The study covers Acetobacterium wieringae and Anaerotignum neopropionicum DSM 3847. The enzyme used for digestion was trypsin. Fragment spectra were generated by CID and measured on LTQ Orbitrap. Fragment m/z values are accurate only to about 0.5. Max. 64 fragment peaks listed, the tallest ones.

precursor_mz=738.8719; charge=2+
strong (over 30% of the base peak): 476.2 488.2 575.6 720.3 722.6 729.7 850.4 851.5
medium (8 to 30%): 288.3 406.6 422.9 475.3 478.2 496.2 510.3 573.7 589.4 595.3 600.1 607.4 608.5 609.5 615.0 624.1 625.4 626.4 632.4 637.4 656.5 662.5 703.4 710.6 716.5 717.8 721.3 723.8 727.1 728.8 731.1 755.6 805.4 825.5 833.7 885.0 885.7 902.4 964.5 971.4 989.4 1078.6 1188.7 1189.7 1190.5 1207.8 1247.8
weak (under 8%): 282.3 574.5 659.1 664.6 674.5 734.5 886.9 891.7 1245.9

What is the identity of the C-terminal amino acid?
Arginine (R)

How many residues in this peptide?
Residue count: 13.

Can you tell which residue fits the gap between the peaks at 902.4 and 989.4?
For a gap of 87.0, the match is serine (S), with residue mass 87.0.

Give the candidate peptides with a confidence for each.
VAVENIEFSPESR (almost certain, 99%)

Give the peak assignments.
y4 (488.2), b5-NH3 (496.2), y5 (575.6), b6-NH3 (609.5), y6 (722.6), y6 isotope (723.8), p-H2O 2+ (729.7), b7 (755.6), y7 (851.5), b8 (902.4), y8 (964.5), b9-H2O (971.4), b9 (989.4), y9 (1078.6), y10 (1207.8)